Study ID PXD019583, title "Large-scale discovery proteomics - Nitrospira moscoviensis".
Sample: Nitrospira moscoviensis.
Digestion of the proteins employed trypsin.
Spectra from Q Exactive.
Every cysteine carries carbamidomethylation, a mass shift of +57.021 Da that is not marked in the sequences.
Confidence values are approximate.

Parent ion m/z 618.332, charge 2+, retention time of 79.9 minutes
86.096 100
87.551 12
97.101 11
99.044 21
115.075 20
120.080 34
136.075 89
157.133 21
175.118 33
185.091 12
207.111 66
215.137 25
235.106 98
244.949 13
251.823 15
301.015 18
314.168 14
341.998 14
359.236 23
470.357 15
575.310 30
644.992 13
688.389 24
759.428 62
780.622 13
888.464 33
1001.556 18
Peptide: YALEAITDALR
Confidence: confident, 99%
Modifications: none
Molecular formula: C55H90N14O18
Monoisotopic mass: 1234.6558 Da
Bonds covered: 7 of 10
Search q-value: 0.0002
From protein: Oxidoreductase, Glucose/ribitol dehydrogenase family (NITMOv2_2534, A0A0K2GED2)
Residues: 158-168
Neutral mass: 1234.649 Da
Order taken from the database: Y1-A2, T7-D8, A9-L10
Marked peaks: 86.096 (immonium L/I) | 136.075 (immonium Y) | 175.118 (y1) | 207.111 (a2) | 215.137 (IT internal) | 235.106 (b2) | 314.168 (ALE internal) | 359.236 (y3) | 575.310 (y5) | 688.389 (y6) | 759.428 (y7) | 888.464 (y8) | 1001.556 (y9)